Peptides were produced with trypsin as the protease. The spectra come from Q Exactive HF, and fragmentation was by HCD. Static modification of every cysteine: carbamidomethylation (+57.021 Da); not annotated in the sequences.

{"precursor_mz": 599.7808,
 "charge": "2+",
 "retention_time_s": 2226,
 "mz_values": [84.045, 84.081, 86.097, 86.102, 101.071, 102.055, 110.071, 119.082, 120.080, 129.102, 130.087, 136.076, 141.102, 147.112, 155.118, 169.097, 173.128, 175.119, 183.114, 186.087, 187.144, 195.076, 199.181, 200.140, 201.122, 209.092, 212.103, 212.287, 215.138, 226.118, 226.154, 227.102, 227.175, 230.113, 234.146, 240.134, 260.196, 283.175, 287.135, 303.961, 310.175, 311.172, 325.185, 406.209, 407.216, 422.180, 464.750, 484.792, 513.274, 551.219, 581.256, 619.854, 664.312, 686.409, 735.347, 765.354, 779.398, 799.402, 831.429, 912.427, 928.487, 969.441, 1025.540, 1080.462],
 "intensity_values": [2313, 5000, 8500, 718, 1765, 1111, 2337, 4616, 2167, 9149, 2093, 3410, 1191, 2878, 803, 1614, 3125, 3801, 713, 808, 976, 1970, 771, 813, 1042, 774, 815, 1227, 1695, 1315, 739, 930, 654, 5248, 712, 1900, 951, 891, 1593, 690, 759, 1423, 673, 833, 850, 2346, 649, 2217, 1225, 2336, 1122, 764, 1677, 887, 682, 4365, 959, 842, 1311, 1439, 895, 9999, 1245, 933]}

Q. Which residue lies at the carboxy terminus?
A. Arginine [R].

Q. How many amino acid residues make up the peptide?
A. 10 residues.

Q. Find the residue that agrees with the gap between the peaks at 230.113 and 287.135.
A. For a gap of 57.022, the match is glycine (G), with residue mass 57.021.

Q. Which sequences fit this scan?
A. TQGFTLESCR
Estimated confidence: firm

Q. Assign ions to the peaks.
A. 969.441 y8, 86.097 imm L/I, 230.113 b2, 765.354 y6, 175.119 y1, 422.180 y3, 551.219 y4, 84.045 imm E-H2O, 120.080 imm F, 101.071 imm Q, 664.312 y5, 287.135 b3, 912.427 y7, 102.055 imm E, 212.103 b2-H2O

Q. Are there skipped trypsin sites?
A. Zero missed sites.

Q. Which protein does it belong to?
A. Calpain-3 (Capn3, Q64691), residues 689 to 698.

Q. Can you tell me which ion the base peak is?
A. That's y8 at m/z 969.441, in other words the last 8 residues (GFTLESCR), charge 1+.

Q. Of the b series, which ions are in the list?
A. b2 and b3.